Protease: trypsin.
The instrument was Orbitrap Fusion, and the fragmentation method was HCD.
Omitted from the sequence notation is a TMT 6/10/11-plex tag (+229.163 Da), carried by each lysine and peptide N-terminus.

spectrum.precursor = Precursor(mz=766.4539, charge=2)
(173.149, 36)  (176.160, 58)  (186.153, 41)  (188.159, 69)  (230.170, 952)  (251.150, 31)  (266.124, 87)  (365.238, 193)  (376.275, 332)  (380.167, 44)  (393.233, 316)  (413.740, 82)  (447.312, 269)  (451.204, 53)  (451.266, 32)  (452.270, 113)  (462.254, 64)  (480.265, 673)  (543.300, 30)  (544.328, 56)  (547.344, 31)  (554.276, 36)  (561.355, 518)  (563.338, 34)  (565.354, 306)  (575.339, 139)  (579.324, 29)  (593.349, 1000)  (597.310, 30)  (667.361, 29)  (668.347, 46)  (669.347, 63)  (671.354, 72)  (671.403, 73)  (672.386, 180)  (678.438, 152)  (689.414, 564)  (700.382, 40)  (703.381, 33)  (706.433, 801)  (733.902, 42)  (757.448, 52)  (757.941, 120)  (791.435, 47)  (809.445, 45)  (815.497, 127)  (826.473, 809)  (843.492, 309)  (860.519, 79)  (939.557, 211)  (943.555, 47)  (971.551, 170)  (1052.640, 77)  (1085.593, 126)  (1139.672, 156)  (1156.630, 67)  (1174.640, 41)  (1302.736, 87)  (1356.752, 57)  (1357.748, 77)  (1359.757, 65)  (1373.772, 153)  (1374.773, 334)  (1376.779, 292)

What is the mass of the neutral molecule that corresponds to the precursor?
1530.893 Da, found by subtracting 1.00728 from the m/z and multiplying the difference by 2.

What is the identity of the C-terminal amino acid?
Lysine (K)

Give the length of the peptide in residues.
The peptide is 9 residues long.

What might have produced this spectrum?
- YSLIHQNAK, probability 99%

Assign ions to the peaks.
230.170 [cleaved tag], 251.150 [internal IH], 266.124 [internal HQ], 365.238 [a1+], 376.275 [y1+], 380.167 [internal HQN], 393.233 [b1+], 413.740 [y5++], 447.312 [y2+], 451.204 [internal HQNA], 451.266 [internal SLIH], 452.270 [a2+], 462.254 [b2-H2O+], 480.265 [b2+], 543.300 [b7++], 544.328 [y3-NH3+], 561.355 [y3+], 565.354 [a3+], 575.339 [b3-H2O+], 593.349 [b3+], 671.403 [y4-H2O+], 672.386 [y4-NH3+], 678.438 [a4+], 689.414 [y4+], 706.433 [b4+], 757.448 [prec-H2O++], 757.941 [prec-NH3++], 809.445 [y5-NH3+], 815.497 [a5+], 826.473 [y5+], 843.492 [b5+], 939.557 [y6+], 943.555 [a6+], 971.551 [b6+], 1052.640 [y7+], 1085.593 [b7+], 1139.672 [y8+], 1156.630 [b8+]

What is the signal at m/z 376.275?
m/z 376.275 is identified as y1+, representing the last residue (K), charge 1+.

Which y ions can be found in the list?
y1, y2, y3, y4, y5, y6, y7 and y8.

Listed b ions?
b1, b2, b3, b4, b5, b6, b7 and b8.